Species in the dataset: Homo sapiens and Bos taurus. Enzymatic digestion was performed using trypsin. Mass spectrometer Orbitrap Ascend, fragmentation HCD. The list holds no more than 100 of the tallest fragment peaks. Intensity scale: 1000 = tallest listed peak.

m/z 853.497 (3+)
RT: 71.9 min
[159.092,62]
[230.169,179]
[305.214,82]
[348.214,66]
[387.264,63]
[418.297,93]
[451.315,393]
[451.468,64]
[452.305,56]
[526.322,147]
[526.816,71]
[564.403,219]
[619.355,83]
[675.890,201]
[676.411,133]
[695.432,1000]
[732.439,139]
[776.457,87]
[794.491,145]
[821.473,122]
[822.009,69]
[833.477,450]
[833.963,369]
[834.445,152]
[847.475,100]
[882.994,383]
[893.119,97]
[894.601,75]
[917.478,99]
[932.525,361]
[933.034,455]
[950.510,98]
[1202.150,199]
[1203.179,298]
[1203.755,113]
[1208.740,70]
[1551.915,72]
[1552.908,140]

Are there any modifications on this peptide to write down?
Modified: yes (a TMTpro tag on the N-terminus, a TMTpro tag on K1 and a TMTpro tag on K15).

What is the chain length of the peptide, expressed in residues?
The peptide has 15 residues.

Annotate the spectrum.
[(451.315, "y1 +K[TMTpro]"), (695.432, "y3 +PF"), (794.491, "y4 +V"), (1208.740, "y8"), (526.322, "b4 2+"), (619.355, "b6 2+ +EG"), (675.890, "b7 2+ +L"), (732.439, "b8 2+ +L"), (833.477, "b10 2+ +SD"), (882.994, "b11 2+ +V"), (932.525, "b12 2+ +V"), (305.214, "tag ion"), (933.034, "b12 2+ iso1")]

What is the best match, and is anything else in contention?
[TMTpro]-K[TMTpro]AQDEGLLSDVVPFK[TMTpro]
Reliability: firm, 99%

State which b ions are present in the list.
b4, b6, b7, b8, b10, b11 and b12.

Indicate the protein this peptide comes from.
Trifunctional enzyme subunit beta, mitochondrial (HADHB, P55084, Homo sapiens), residues 254 to 268; number of other genes with the same peptide: 1.

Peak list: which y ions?
y1, y3, y4 and y8.

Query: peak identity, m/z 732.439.
It is b8 2+ at m/z 732.439: the first 8 residues (KAQDEGLL), charge 2+.